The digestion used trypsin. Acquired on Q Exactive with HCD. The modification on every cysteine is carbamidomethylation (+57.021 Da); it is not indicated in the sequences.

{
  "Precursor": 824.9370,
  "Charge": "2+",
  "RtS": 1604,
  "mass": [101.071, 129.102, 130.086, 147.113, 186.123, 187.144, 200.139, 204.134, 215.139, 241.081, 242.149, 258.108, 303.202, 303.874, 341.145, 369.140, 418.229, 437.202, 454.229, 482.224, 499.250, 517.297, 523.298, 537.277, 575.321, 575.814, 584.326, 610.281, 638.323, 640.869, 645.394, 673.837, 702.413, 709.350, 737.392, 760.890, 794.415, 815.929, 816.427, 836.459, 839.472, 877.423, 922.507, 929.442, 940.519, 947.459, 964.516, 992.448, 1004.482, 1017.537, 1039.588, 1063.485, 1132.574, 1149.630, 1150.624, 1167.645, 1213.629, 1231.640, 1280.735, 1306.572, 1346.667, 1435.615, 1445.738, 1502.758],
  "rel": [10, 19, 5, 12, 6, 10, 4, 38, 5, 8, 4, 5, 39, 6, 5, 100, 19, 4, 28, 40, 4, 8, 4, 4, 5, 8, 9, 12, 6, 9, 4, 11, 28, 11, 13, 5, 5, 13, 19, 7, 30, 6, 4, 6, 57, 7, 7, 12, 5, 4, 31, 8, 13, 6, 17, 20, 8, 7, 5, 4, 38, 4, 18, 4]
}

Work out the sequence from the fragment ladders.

Precursor m/z 824.9370, charge 2+, neutral mass 1647.859 Da.

y ladder, starting at 19.018 for water plus a proton, read from the C-terminus:
y1 147.113: +128.095 = K
y2 204.134: +57.021 = G
y3 303.202: +99.068 = V
y4 418.229: +115.027 = D
y5 517.297: +99.068 = V
y6 645.394: +128.097 = K
y7 702.413: +57.019 = G
y8 839.472: +137.059 = H
y9 940.519: +101.047 = T
y10 1039.588: +99.069 = V
y11 1167.645: +128.057 = Q
y12 1280.735: +113.090 = L/I
Last y ion to MH+: 368.13 = a stretch of undetermined residues

b series, reading in from the N-terminus, initial value a proton (1.007):
b ion 241.081: +240.074 = a stretch of undetermined residues
b ion 369.140: +128.059 = Q
b ion 482.224: +113.084 = L/I
b ion 610.281: +128.057 = Q
b ion 709.350: +99.069 = V
b ion 947.459: +238.109 = a mass that would fit H + T
b ion 1004.482: +57.023 = G
b ion 1132.574: +128.092 = K
b ion 1231.640: +99.066 = V
b ion 1346.667: +115.027 = D
b ion 1445.738: +99.071 = V
b ion 1502.758: +57.020 = G
The whole peptide (MH+ - H2O) lies 128.10 above the last b ion, matching K

These steps get as far as <240.074>QLQVTHGKVDVGK, leaving the gaps open. L is written for L/I.

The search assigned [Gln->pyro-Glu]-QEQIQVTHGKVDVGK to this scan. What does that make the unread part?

240.074: [Gln->pyro-Glu]-QE, 240.075 by calculation
Calculated mass 1647.858 Da; observed 1647.859 Da.

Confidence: 99%
Identified fragments:
| m/z | ion |
|---|---|
| 369.140 | b3 |
| 940.519 | y9 |
| 482.224 | b4 |
| 303.202 | y3 |
| 1346.667 | b12 |
| 204.134 | y2 |
| 1039.588 | y10 |
| 839.472 | y8 |
| 454.229 | a4 |
| 702.413 | y7 |
| 1167.645 | y11 |
| 129.102 | y1-H2O |
| 816.427 | precursor-NH3++ |
| 418.229 | y4 |
| 1445.738 | b13 |
| 1150.624 | y11-NH3 |
| 815.929 | precursor-H2O++ |
| 1132.574 | b10 |
| 610.281 | b5 |
| 147.113 | y1 |
| 673.837 | b12++ |
| 709.350 | b6 |
| 101.071 | imm(Q) |
| 584.326 | y11++ |
| 640.869 | y12++ |
| 241.081 | b2 |
| 517.297 | y5 |
| 1213.629 | b11-H2O |
| 575.814 | y11-NH3++ |
| 947.459 | b8 |
| 1231.640 | b11 |
| 186.123 | y2-H2O |
| 929.442 | b8-H2O |
| 1149.630 | y11-H2O |
| 341.145 | a3 |
| 1280.735 | y12 |
| 1004.482 | b9 |
| 130.086 | y1-NH3 |
| 575.321 | y11-H2O++ |
| 258.108 | internal-EQ |
| 645.394 | y6 |
| 242.149 | internal-QI |
| 922.507 | y9-H2O |
| 499.250 | internal-EQIQ |
| 1502.758 | b14 |